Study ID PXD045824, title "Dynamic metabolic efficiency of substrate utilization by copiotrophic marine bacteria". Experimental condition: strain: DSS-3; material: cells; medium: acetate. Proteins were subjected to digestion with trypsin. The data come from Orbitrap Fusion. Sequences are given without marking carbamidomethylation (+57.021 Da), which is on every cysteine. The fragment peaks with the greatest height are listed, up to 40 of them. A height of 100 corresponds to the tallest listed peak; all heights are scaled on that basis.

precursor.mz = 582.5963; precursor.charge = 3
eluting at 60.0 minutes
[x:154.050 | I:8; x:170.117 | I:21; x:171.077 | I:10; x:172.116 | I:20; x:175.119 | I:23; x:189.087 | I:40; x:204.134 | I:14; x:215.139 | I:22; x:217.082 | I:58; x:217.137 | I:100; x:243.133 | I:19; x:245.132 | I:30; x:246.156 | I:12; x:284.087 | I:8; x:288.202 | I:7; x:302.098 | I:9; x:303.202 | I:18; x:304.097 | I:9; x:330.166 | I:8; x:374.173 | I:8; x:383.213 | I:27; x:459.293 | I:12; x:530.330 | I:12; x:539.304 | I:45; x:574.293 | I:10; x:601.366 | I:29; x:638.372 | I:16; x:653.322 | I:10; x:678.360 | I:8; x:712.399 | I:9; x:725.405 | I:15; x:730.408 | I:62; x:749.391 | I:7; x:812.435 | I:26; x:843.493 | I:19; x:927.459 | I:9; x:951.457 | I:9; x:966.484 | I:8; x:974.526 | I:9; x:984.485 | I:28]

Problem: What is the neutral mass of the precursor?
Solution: The neutral mass is 1744.767 Da, from (m/z − 1.00728) × 3.

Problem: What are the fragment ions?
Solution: 217.08 is b(2); 539.30 is y(5); 189.09 is a(2); 984.49 is y(10); 383.21 is y(3); 812.44 is y(8); 175.12 is y(1); 638.37 is y(6); 725.41 is y(7); 246.16 is y(2); 927.46 is y(9); 304.10 is internal GDM; 302.10 is internal EGD; 284.09 is internal EGD-H2O; 330.17 is b(3)

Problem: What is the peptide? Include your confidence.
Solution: SELEGDMGDSSVGVHAR
Probability correct: 99%
Other possibilities: n/a

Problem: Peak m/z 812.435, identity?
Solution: The signal at m/z 812.435 is annotated y(8): the last 8 residues (SSVGVHAR), charge 1+.

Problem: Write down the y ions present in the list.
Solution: y1, y2, y3, y5, y6, y7, y8, y9 and y10.

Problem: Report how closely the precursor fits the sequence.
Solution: Calculated m/z 582.5968 implies an error of -0.9 ppm.

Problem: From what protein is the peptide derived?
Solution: Protein RecA (recA, Q5LRU0, Ruegeria pomeroyi), residues 157 to 173.